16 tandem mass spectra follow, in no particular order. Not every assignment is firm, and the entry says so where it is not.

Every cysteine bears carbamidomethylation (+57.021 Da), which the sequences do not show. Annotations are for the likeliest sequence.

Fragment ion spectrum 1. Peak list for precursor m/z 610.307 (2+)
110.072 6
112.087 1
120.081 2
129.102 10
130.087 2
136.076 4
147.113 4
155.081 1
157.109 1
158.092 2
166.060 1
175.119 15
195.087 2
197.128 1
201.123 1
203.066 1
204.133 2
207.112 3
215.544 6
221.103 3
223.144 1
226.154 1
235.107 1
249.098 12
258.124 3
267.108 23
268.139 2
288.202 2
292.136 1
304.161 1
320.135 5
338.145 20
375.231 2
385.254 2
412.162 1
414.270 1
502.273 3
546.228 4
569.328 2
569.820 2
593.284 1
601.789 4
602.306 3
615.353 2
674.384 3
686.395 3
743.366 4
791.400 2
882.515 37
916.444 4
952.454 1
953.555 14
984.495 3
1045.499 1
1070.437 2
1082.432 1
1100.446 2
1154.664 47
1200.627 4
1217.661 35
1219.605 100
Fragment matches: p 1219.605 | b5++ 338.145 | y1 175.119 | b7 916.444 | p-NH3++ 601.789 | b4 546.228 | imm. Y 136.076 | y5 674.384 | y1-NH3 158.092 | b2 268.139 | b8 1045.499 | imm. R-NH3 112.087 | y1-H2O 157.109 | y7 952.454 | y2 304.161
Likeliest peptide: [Gln->pyro-Glu]-QRYDELKER (high, 90%)

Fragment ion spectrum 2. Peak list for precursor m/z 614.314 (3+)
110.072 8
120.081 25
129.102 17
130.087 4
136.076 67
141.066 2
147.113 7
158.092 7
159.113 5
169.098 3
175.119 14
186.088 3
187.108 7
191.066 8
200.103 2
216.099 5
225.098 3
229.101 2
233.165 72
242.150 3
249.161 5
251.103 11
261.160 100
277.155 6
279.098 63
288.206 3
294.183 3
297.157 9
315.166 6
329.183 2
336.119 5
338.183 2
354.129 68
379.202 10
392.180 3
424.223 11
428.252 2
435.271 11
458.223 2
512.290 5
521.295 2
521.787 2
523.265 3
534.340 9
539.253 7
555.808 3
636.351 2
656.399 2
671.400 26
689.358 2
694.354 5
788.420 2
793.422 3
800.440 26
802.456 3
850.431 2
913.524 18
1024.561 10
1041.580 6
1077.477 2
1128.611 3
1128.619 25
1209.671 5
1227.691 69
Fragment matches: imm. Y 136.076 | imm. F 120.081 | y1-H2O 129.102 | imm. H 110.072 | y9++ 539.253 | a2 158.092 | y1 147.113 | y2-NH3 277.155 | y6-H2O 694.354 | y1-NH3 130.087 | b2 186.088 | b5 523.265 | y2 294.183 | b6 636.351 | y8-CH4SO 850.431
Likeliest peptide: NASHLLKYDSM[Oxidation]LGTFK (high, 90%)

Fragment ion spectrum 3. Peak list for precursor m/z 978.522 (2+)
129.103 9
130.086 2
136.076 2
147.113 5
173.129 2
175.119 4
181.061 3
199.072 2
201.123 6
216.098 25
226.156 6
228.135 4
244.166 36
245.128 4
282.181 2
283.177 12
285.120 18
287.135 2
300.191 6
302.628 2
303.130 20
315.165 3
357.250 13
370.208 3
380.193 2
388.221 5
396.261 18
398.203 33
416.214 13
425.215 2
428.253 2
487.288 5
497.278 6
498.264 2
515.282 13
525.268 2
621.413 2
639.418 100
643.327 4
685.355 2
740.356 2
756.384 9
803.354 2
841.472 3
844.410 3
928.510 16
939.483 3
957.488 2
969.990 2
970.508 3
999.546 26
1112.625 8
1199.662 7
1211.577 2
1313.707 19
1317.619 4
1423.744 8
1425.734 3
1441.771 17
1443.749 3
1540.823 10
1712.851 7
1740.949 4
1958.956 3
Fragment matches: y6 639.418 | y2 244.166 | b4-H2O 398.203 | y10 999.546 | b2 216.098 | b3 303.130 | y13 1313.707 | int(PGKL) 396.261 | b3-H2O 285.120 | y14 1441.771 | y9 928.510 | y3 357.250 | b4 416.214 | b5 515.282 | int(PGK) 283.177 | y15 1540.823 | y1-H2O 129.103 | y11 1112.625 | y14-H2O 1423.744 | y12 1199.662 | y2-H2O 226.156 | int(SL) 201.123 | b5-H2O 497.278 | int(SLV) 300.191 | a4 388.221 | y1 147.113 | a5 487.288 | y17 1740.949 | int(VQ) 228.135 | b13 1317.619 | b9-H2O 939.483 | int(NSI) 315.165 | y8 841.472 | b8 844.410 | int(SL-CO) 173.129 | int(SLV-H2O) 282.181 | b7-NH3 740.356 | int(QSLV) 428.253 | b2-NH3 199.072 | y1-NH3 130.086
Likeliest peptide: SQSLVQNSIASSDPGKLPK (very high, 99%)

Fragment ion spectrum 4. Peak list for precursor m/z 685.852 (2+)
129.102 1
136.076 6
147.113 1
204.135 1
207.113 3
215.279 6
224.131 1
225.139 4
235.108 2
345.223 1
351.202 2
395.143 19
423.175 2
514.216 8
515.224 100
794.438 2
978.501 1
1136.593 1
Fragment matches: imm. Y 136.076 | a2 207.113 | y8 794.438 | b2 235.108 | y3 351.202 | y2 204.135 | y1-H2O 129.102 | y1 147.113 | y11 1136.593
Likeliest peptide: YANDLSSGVIFGK (high, 90%)

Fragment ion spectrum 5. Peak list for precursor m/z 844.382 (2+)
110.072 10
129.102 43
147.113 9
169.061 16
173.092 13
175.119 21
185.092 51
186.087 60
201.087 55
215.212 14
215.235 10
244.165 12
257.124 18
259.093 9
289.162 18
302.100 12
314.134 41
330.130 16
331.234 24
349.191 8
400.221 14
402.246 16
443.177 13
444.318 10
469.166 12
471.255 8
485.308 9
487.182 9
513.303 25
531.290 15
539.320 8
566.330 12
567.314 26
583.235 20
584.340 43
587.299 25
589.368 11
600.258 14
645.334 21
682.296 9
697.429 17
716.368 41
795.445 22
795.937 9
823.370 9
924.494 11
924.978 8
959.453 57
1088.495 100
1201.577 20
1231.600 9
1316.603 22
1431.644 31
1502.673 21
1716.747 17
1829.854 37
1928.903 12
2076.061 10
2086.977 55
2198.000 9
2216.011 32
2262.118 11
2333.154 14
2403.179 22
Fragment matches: y9 1088.495 | b2 186.087 | y8 959.453 | y6 716.368 | y12 1431.644 | y11 1316.603 | y13 1502.673 | y5 645.334 | y1 175.119 | y10 1201.577 | b6-NH3 583.235 | y2 289.162 | b3 257.124 | y3 402.246 | b2-NH3 169.061 | y4 531.290 | b6 600.258 | b5-H2O 469.166 | int(ADD) 302.100 | b5 487.182
Likeliest peptide: GQADDIENEANELNR (very high, 99%)

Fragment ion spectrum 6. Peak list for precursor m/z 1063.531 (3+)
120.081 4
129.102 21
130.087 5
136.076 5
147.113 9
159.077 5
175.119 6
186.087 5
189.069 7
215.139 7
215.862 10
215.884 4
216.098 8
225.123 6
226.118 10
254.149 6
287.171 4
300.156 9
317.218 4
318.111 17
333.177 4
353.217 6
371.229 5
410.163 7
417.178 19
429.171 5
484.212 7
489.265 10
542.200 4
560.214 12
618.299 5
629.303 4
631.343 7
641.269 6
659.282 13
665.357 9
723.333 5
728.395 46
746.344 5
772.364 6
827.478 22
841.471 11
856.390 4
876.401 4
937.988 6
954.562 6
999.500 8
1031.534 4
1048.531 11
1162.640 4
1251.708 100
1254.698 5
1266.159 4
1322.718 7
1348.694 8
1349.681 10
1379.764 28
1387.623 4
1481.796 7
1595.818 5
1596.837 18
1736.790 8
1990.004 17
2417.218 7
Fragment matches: y8 728.395 | y1-H2O 129.102 | b8 659.282 | b7 560.214 | y9 841.471 | y5 489.265 | y1 147.113 | a3 216.098 | y7 631.343 | y25 2417.218 | b9 772.364 | int(LPAA) 353.217 | y10 954.562 | y19++ 937.988 | b8-H2O 641.269 | int(AGG) 186.087 | y1-NH3 130.087 | b6 429.171 | a2 159.077 | b7-H2O 542.200 | y3 333.177 | y12 1162.640
Likeliest peptide: DAGGAGMVLANTAANGQELVADAHLLPAAGVGEK (high, 90%)

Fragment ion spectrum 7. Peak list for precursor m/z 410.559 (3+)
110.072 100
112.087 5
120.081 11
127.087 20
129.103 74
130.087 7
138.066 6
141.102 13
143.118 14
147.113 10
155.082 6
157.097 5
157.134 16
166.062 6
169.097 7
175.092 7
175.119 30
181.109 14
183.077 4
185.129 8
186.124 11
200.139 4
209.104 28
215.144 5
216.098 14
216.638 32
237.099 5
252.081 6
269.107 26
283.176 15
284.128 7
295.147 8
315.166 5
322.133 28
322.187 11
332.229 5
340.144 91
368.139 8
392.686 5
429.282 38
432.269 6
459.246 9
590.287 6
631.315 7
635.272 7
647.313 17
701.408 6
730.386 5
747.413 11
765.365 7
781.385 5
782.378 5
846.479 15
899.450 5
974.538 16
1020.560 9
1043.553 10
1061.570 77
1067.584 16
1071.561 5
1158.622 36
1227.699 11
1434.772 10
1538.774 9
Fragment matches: y9 1061.570 | y10 1158.622 | y3++ 216.638 | y1 175.119 | y8 974.538 | y7 846.479 | a2 141.102 | y6 747.413 | y9-H2O 1043.553 | b2 169.097 | y5-NH3 631.315 | y3 432.269 | y6-NH3 730.386 | int(SQV) 315.166 | imm. R-NH3 112.087 | b9 899.450
Likeliest peptide: APSQVVTDTRR (very high, 99%)

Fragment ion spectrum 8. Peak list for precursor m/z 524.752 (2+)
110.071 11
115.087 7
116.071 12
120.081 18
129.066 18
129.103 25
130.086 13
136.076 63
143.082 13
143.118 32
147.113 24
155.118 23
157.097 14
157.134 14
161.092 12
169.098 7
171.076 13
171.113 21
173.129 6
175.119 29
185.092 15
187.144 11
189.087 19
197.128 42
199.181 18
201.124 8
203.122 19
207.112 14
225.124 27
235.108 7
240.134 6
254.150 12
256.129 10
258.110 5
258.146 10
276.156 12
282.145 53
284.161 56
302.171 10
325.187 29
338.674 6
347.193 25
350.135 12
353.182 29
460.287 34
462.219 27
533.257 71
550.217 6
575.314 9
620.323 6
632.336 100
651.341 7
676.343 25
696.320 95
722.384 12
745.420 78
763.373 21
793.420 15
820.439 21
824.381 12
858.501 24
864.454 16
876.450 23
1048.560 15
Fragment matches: y6 696.320 | y5 533.257 | imm. Y 136.076 | b3 282.145 | a2 197.128 | a4 325.187 | b4 353.182 | b2 225.124 | y4 462.219 | y3 347.193 | y1-H2O 129.103 | y1 147.113 | b2-H2O 207.112 | y1-NH3 130.086 | a3 254.150 | int(YAD) 350.135 | y8 824.381 | y2 276.156 | y2-H2O 258.146 | int(ADA) 258.110
Likeliest peptide: [Gln->pyro-Glu]-QIGAYADAEK (moderate, 70%); alternatively [Gln->pyro-Glu]-QLGAYADAEK (very low, 30%)
The sequence fits with Ile and with Leu.

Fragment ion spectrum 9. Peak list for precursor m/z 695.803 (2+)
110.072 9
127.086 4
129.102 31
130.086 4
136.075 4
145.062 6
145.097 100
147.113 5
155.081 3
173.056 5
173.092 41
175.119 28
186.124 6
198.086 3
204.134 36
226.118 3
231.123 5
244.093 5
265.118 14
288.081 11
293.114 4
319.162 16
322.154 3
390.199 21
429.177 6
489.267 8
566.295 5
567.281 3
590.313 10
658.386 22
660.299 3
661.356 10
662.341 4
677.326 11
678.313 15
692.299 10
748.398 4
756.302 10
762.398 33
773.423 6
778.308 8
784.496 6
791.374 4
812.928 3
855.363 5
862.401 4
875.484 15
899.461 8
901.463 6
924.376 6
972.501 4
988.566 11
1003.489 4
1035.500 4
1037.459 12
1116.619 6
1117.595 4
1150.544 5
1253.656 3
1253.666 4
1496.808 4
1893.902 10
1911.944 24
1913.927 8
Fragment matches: y1 175.119 | a2 265.118 | y6-CH4SO 692.299 | y6 756.302 | y7 855.363 | y7-CH4SO 791.374 | b2 293.114 | imm. Y 136.075 | y2 322.154
Likeliest peptide: EYATAVAM[Oxidation]TDM[Oxidation]R (high, 90%)

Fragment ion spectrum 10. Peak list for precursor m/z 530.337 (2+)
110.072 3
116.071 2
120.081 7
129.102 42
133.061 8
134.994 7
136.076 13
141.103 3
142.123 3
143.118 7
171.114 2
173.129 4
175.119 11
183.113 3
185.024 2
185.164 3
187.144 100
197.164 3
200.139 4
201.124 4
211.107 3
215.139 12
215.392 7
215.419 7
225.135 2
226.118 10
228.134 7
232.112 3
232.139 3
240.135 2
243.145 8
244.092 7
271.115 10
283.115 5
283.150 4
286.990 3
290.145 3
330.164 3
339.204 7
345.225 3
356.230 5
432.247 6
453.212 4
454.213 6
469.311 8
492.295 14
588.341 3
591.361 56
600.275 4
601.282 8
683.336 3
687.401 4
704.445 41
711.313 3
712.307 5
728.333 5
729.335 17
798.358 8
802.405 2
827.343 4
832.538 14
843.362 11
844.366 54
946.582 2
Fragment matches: y5 591.361 | y6 704.445 | y4 492.295 | y7 832.538 | y1 175.119 | b4 469.311 | b2 228.134 | imm. F 120.081 | b3-NH3 339.204 | b3 356.230 | a2 200.139 | b2-NH3 211.107 | y3 345.225 | y2 232.139 | y8 946.582
Likeliest peptide: INKIVFIGR (very high, 99%)

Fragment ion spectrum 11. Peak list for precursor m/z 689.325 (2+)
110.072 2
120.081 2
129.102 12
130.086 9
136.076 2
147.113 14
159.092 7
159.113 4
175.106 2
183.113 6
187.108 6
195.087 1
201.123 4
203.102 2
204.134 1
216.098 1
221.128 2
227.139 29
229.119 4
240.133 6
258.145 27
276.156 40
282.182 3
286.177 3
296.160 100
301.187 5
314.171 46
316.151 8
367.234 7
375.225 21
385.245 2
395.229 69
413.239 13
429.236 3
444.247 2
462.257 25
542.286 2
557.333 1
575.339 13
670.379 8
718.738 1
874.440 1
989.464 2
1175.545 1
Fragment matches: y1 147.113 | y1-H2O 129.102 | y1-NH3 130.086 | imm. W 159.092 | y2-NH3 187.108 | y3 301.187 | imm. H 110.072 | b2 203.102 | y9 989.464 | a2 175.106 | imm. F 120.081 | y10 1175.545 | y2 204.134 | y8 874.440
Likeliest peptide: TTWDTFSHTPGK (high, 90%)

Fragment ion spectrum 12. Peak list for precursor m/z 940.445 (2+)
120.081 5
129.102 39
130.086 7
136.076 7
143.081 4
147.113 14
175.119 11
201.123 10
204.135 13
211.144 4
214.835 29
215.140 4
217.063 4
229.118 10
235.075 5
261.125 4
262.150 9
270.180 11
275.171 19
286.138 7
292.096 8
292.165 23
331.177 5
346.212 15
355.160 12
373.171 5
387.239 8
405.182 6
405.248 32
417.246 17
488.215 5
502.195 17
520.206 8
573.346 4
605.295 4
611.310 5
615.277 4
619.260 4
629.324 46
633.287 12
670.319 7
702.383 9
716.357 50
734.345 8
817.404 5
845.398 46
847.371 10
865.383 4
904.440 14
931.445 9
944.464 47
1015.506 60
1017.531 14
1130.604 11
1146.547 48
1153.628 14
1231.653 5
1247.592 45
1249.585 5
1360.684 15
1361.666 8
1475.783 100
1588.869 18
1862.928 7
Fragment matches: y11 1015.506 | y8 716.357 | y12 1146.547 | y10 944.464 | y7 629.324 | y9 845.398 | y13 1247.592 | y1-H2O 129.102 | y3 275.171 | y5 417.246 | b5-H2O 502.195 | y4 346.212 | y14 1360.684 | y1 147.113 | y2 204.135 | b6 633.287 | b4-H2O 355.160 | b2 229.118 | a2 201.123 | b8-H2O 847.371 | p-H2O++ 931.445 | b7 734.345 | b5 520.206 | int(GSM[Oxidation]) 292.096 | b3 286.138 | y1-NH3 130.086 | int(LGSM[Oxidation]) 405.182 | b4 373.171 | y7-H2O 611.310 | int(SM[Oxidation]) 235.075 | b6-H2O 615.277 | int(AA) 143.081 | int(SM[Oxidation]-H2O) 217.063 | b8 865.383 | int(M[Oxidation]L) 261.125 | int(LT) 215.140 | a6 605.295
Likeliest peptide: DLGSM[Oxidation]LTMAVESPDAAAGK (very high, 99%)

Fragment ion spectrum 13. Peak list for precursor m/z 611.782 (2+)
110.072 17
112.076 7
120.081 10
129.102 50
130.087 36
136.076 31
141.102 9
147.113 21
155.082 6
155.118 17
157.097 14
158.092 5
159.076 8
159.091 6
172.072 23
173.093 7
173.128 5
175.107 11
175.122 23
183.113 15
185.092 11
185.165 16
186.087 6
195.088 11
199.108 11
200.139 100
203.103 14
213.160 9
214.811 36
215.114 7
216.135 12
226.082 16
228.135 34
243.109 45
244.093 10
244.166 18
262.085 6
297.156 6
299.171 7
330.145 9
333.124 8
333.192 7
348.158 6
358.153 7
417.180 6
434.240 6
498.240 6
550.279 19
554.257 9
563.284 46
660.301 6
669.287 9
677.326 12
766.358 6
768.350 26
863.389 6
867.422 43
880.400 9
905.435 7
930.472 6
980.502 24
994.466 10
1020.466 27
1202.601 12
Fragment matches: y1-H2O 129.102 | y1-NH3 130.087 | y8 1020.466 | y1 147.113 | b2 203.103 | y5 677.326 | a2 175.107 | b2-H2O 185.092 | y2 333.192 | y7 905.435 | y3 434.240 | imm. W 159.091 | y5-NH3 660.301
Likeliest peptide: TTDDIQDTWK (very high, 99%)

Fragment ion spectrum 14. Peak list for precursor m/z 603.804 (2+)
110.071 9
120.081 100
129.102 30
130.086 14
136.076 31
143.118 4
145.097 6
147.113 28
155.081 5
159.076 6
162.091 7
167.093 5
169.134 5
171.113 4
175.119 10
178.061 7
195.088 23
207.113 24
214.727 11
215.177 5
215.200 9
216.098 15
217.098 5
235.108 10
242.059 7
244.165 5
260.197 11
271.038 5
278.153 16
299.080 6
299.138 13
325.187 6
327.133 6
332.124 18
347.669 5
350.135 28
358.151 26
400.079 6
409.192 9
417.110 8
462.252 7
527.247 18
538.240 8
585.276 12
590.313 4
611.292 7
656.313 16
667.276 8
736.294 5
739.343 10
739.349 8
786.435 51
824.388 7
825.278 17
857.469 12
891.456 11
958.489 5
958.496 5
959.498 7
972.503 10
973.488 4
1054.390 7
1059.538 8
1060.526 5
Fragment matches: imm. F 120.081 | y7 786.435 | y1-H2O 129.102 | y1 147.113 | b3 350.135 | a2 207.113 | b3-H2O 332.124 | int(PVQSD) 527.247 | int(QS) 216.098 | y1-NH3 130.086 | y8 857.469 | y2 260.197 | b2 235.108 | y9 972.503 | y10 1059.538 | y4 462.252 | int(PVQ) 325.187 | b2-H2O 217.098 | y5 590.313
Likeliest peptide: FSDAPVQSDIK (very high, 99%)

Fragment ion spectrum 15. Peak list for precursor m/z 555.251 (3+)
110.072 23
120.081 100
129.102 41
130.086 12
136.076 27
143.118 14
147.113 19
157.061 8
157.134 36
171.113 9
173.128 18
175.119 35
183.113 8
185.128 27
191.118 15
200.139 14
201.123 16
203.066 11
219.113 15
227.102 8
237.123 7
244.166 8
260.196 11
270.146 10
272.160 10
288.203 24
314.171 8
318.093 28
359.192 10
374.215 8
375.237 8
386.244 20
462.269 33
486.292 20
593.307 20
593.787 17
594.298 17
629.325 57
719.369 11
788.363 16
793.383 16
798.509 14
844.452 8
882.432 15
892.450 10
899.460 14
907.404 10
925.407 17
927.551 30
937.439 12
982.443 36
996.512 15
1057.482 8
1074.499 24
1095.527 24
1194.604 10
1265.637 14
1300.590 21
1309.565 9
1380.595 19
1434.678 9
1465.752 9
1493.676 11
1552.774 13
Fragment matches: imm. F 120.081 | y1 175.119 | y4 462.269 | y2 288.203 | y9 1074.499 | imm. H 110.072 | y11 1300.590 | y5 593.307 | y8 937.439 | y3 375.237 | y9-NH3 1057.482
Likeliest peptide: ESFPEHDTQMSSIR (very high, 99%)

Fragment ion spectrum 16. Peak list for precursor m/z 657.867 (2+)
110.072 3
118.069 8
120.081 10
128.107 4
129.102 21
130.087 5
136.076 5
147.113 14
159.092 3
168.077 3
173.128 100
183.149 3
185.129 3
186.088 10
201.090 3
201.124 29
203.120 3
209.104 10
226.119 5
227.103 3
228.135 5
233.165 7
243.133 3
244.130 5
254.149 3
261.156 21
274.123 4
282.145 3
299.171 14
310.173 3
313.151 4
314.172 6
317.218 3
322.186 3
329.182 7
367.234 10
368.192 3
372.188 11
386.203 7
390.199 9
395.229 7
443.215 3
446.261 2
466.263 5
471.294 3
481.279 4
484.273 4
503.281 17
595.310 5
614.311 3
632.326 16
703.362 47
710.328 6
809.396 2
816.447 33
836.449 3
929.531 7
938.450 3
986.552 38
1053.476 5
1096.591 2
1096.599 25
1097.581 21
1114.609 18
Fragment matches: a2 173.128 | y6 703.362 | y9 986.552 | y7 816.447 | b2 201.124 | y10-H2O 1096.599 | y2 261.156 | y10-NH3 1097.581 | y1-H2O 129.102 | y10 1114.609 | y4 503.281 | y5 632.326 | y1 147.113 | int(QGL) 299.171 | y3-H2O 372.188 | int(QG) 186.088 | y3 390.199 | y8 929.531 | b3 329.182 | b4 386.203 | int(IAE) 314.172 | y1-NH3 130.087 | y2-NH3 244.130 | int(VQ) 228.135 | b5-H2O 481.279 | int(EL) 243.133 | int(AELE) 443.215 | y5-H2O 614.311 | int(IA) 185.129 | b4-H2O 368.192
Likeliest peptide: TVQGLIAELENK (very high, 99%)

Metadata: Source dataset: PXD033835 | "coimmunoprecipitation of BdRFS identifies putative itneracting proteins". Biological source: Brachypodium distachyon. The study looks for proteins that interact with the Brachypodium distachyon Regulator of Stress and Flowering protein (BdRFS) in healthy leaf tissue. An N-terminally His-SUMO-tagged BdRFS, truncated by its first 45 residues to make it soluble, was used as bait for co-immunoprecipitation, and the eluted proteins were identified by LC-MS/MS. Enzyme used for proteolysis: trypsin. The mass spectrometer was Q Exactive HF. Where isotope peaks gave a fragment's charge, it was converted to its singly charged m/z.